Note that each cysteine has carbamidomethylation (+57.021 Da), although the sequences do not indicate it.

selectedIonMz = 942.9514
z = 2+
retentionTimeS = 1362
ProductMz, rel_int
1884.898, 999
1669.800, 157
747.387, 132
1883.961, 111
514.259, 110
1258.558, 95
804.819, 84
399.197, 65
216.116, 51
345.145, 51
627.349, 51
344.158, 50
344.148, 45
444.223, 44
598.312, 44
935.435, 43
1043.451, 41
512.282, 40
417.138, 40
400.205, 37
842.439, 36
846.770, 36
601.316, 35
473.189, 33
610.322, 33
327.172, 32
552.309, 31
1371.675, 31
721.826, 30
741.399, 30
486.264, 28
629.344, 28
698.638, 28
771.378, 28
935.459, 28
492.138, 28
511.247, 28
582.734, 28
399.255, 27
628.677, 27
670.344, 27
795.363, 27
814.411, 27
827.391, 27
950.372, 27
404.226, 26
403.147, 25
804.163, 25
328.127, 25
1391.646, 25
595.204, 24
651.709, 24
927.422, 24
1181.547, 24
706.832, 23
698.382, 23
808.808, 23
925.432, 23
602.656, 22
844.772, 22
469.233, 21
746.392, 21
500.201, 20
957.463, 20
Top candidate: SQQVAIADDDTAASLHDK
Match confidence: 99%
Alternatives: nothing close
Formula: C77H125N23O32 | Calculated monoisotopic mass: 1883.8861 Da | Intensity explained: 54% | Bond coverage: 11 of 17 | Protein match: Methionyl-tRNA formyltransferase (fmt, B8GYF1) | Observed mass: 1883.888 Da
Ion assignments: b3 (344.16); y3 (399.20); internal DDTA (403.15); a5 (486.26); y4 (512.28); b5 (514.26); b6-NH3 (610.32); b6 (627.35); y6 (670.34); b7 (698.38); y7 (741.40); y15^2 (771.38); y8 (842.44); y9 (957.46); b10 (1043.45); y12 (1258.56); y16 (1669.80); prec (1884.90)

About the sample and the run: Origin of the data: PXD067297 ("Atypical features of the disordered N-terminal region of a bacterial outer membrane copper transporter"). The biological source of the sample is Caulobacter vibrioides NA1000. Experimental condition: strain: NA1000; medium: PYE. Peptides were generated by digestion with trypsin. The mass spectrometer was timsTOF Pro.